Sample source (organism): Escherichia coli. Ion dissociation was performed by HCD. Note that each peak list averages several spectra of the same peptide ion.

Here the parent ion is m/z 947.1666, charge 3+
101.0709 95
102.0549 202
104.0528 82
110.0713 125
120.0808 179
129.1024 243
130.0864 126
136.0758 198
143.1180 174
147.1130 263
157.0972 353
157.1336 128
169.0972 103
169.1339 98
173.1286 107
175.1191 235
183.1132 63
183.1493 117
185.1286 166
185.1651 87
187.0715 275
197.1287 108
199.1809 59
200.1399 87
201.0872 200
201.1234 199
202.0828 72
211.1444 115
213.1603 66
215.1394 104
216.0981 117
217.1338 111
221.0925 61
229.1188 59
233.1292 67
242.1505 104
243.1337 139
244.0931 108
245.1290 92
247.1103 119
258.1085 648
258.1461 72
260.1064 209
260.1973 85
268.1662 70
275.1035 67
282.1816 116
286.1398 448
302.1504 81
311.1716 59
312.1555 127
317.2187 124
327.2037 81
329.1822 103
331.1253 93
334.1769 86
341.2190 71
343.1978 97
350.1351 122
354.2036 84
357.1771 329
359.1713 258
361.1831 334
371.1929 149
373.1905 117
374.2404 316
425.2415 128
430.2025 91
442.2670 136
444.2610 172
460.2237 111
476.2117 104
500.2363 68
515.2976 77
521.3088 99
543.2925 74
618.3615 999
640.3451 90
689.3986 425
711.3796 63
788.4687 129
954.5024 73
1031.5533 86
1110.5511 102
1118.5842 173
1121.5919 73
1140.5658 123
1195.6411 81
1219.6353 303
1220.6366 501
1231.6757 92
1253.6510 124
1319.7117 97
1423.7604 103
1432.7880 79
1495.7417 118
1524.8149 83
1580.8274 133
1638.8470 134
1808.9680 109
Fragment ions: 147.1130 y1 +K | 260.1973 y2 +I | 317.2187 y3 +G | 374.2404 y4 +G | 521.3088 y5 +F | 618.3615 y6 +P | 689.3986 y7 +A | 788.4687 y8 +V | 1140.5658 y11 +SNE[Cation:Na] | 1253.6510 y12 +I | 1423.7604 y14 +GI | 1524.8149 y15 +T | 1638.8470 y16 +N | 1808.9680 y18 +GI | 157.0972 b2 +VG | 286.1398 b3 +E | 357.1771 b4 +A | 130.0864 y1-NH3 | 129.1024 a2 | 258.1461 a3 | 329.1822 a4 | 258.1085 internal-GEA | 268.1662 internal-VAP | 302.1504 internal-PFG | 327.2037 internal-GIVG | 334.1769 internal-YGI | 350.1351 internal-EYG | 359.1713 internal-PFGG | 371.1929 internal-GEAL | 373.1905 internal-APFG | 102.0549 Imm-E | 120.0808 Imm-F | 136.0758 Imm-Y
Shortlist:
1. VGEALEYGIVGINTGIISNEVAPFGGIK with a sodium ion in place of a proton (+21.982 Da); the site is not settled (near certain, 99%)
Protein: Succinate-semialdehyde dehydrogenase [NADP(+)] GabD (gabD, P25526); Species: Escherichia coli